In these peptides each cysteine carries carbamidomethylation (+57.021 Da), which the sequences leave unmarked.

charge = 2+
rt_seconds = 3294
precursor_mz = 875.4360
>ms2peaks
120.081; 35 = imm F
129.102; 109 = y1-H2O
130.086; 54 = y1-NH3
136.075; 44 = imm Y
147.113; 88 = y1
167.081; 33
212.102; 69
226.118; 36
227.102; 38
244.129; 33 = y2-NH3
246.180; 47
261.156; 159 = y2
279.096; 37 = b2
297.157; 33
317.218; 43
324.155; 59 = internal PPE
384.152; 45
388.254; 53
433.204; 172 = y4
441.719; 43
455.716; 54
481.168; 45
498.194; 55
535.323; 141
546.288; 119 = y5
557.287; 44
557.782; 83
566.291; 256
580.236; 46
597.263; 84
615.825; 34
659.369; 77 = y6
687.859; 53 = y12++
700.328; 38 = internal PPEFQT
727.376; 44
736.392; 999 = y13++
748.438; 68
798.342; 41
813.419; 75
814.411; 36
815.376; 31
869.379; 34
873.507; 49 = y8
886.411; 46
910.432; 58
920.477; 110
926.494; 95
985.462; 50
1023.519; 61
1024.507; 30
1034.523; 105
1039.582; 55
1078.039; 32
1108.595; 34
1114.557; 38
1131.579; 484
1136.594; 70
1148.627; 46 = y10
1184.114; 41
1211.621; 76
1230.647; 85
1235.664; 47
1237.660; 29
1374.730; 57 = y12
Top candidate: YDPPEFQTIIIGDNK
Certainty: confident, 99%
Elemental formula: C80H120N18O26 | Monoisotopic mass: 1748.8621 Da | Backbone bonds with an ion: 9 of 14 | Stretches of unproven order: Y1-D2, P4-E5, F6-Q7, T8-I9, G12-D13

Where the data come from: Derived from Homo sapiens. Fragmentation mode: HCD.